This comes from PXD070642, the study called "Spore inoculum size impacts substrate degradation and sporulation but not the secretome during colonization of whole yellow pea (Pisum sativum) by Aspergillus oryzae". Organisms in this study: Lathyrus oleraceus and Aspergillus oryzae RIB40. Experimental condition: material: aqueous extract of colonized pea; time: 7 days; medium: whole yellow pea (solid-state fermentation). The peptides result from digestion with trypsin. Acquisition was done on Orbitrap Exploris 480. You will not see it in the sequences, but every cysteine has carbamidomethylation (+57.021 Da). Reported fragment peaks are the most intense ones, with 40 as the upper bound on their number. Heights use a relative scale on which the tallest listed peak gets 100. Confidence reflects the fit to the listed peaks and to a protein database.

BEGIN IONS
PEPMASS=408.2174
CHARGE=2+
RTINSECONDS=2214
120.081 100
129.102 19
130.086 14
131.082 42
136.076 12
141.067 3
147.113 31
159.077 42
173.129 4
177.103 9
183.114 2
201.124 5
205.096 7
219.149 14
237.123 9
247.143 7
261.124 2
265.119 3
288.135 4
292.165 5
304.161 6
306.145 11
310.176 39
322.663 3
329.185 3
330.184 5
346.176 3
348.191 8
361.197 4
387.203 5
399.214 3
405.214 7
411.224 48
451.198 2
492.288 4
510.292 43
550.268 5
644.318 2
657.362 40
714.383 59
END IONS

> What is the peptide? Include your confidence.
- TGFVTYK	almost certain, 99%

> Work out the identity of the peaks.
ion	m/z
y(1)	147.11
y(2)	310.18
y(3)	411.22
y(4)	510.29
y(5)	657.36
y(5)++	329.19
y(6)	714.38
b(2)	159.08
b(3)	306.15
b(4)	405.21
y(1)-H2O	129.10
y(1)-NH3	130.09
y(2)-H2O	292.17
b(2)-H2O	141.07
b(3)-H2O	288.14
b(4)-H2O	387.20
a(2)	131.08
p-H2O++	399.21
internal-VT-CO	173.13
internal-GF-CO	177.10
internal-VT-H2O	183.11
internal-VT	201.12
internal-GF	205.10
internal-FV-CO	219.15
internal-TY-CO	237.12
internal-FV	247.14
internal-TY	265.12
internal-FVT-H2O	330.18
internal-FVT	348.19
Imm-F	120.08
Imm-Y	136.08

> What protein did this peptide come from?
Alpha-amylase A type-1/2 (amy1, P0C1B3, Aspergillus oryzae), residues 398 to 404; the same sequence is also encoded elsewhere (other genes: 1).

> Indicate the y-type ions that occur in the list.
y1, y2, y3, y4, y5 and y6.

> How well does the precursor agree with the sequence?
From the calculated m/z, 408.2185, an error of -2.8 ppm follows.